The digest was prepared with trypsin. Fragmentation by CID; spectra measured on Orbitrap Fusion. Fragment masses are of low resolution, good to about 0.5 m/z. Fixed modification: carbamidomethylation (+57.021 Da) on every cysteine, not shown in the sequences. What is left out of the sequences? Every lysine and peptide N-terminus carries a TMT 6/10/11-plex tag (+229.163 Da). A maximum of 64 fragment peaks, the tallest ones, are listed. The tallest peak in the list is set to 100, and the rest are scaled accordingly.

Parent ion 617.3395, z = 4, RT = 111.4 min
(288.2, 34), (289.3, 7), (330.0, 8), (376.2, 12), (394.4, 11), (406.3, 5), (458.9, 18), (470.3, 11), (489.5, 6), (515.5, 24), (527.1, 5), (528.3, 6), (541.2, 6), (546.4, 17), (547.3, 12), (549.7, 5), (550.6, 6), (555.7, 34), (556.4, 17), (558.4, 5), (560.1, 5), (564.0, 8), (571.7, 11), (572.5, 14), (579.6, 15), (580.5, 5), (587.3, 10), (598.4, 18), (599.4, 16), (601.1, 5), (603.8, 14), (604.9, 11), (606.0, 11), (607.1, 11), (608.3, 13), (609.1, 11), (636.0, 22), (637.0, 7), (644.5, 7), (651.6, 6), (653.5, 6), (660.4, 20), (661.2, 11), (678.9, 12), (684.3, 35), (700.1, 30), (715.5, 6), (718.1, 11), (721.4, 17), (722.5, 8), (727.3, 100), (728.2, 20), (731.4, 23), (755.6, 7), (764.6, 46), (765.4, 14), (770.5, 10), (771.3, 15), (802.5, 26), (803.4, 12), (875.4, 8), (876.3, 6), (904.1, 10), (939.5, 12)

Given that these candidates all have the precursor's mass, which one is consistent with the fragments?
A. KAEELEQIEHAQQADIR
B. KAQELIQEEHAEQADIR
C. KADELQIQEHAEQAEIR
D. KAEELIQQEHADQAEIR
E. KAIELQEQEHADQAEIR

The peptide is KAEELIQQEHADQAEIR (D).

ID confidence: confident
Assignments: 288.2: y2 | 330.0: b2++ | 394.4: b3++ | 458.9: b4++ | 470.3: y8++ or y4-H2O | 515.5: b5++ | 555.7: b10+++ | 579.6: b11+++ | 587.3: b1 | 636.0: b7++ | 684.3: b14+++ | 700.1: b8++ | 727.3: b15+++ | 731.4: y6 | 764.6: b9++ | 770.5: b3-NH3 | 802.5: y7 | 803.4: y7 isotope | 939.5: y8